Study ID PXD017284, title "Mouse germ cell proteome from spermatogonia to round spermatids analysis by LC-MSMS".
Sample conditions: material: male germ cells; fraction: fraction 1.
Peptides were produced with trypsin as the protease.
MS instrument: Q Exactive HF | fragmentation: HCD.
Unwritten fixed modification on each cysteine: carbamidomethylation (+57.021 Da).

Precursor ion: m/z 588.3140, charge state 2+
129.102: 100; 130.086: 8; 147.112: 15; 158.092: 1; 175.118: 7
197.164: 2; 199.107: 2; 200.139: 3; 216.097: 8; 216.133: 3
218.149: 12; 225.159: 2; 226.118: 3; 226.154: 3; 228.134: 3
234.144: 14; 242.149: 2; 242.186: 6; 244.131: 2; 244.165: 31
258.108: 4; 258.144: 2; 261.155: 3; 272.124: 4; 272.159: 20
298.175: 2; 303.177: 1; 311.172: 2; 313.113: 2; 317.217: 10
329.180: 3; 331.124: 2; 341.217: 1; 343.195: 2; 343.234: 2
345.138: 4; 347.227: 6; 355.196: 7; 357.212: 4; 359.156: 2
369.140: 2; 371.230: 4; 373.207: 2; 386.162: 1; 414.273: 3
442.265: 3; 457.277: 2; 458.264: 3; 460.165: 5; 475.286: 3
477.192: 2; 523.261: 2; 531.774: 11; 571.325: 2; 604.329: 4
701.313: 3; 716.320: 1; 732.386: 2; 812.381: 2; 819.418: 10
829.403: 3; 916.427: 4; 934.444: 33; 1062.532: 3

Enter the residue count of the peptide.
10 residues.

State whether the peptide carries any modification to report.
No, none to report.

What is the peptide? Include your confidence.
LKDSQEQLSK (99%)

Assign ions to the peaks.
129.102 -> y1-H2O, 934.444 -> y8, 147.112 -> y1, 234.144 -> y2, 531.774 -> y9²⁺, 819.418 -> y7, 130.086 -> y1-NH3, 347.227 -> y3, 242.186 -> b2, 460.165 -> int DSQE, 604.329 -> y5, 916.427 -> y8-H2O, 345.138 -> int SQE, 357.212 -> b3, 829.403 -> b7, 216.133 -> y2-H2O, 475.286 -> y4, 1062.532 -> y9, 329.180 -> int QLS, 458.264 -> y4-NH3, 732.386 -> y6, 523.261 -> y9-NH3²⁺, 331.124 -> int DSQ, 812.381 -> b7-NH3, 225.159 -> b2-NH3, 311.172 -> int QLS-H2O, 457.277 -> y4-H2O, 313.113 -> int DSQ-H2O

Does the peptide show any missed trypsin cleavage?
1 (after K2).

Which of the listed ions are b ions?
b2, b3 and b7.

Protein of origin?
Rho-associated protein kinase 2 (Rock2, P70336), residues 996 to 1005.